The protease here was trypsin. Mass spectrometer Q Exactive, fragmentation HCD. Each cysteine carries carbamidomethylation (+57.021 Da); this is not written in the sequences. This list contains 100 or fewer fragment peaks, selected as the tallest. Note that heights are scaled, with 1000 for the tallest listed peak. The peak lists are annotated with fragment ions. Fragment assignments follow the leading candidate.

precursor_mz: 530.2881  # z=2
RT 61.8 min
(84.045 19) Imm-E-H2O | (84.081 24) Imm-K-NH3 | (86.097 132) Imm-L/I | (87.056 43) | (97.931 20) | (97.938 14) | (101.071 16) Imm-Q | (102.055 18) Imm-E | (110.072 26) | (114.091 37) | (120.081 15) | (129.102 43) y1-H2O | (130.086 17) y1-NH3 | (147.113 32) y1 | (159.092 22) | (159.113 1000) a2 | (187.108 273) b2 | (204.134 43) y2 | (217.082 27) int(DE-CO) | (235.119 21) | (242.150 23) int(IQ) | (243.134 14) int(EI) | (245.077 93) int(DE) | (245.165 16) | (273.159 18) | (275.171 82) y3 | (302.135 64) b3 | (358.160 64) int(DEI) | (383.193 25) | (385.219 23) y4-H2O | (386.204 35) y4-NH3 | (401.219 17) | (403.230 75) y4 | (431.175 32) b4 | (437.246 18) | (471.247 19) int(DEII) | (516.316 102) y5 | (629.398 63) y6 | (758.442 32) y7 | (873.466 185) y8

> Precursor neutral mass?
Subtract 1.00728 from the m/z and multiply the result by 2: 1058.562 Da.

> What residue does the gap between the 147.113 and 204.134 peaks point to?
The gap amounts to 57.021; the matching residue is glycine (G) at residue mass 57.021.

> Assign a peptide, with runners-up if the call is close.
{"SVDEIIQAGK": "99%"}

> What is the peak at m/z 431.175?
Peak at m/z 431.175, assigned b4: the first 4 residues (SVDE), charge 1+.

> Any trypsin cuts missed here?
There are none.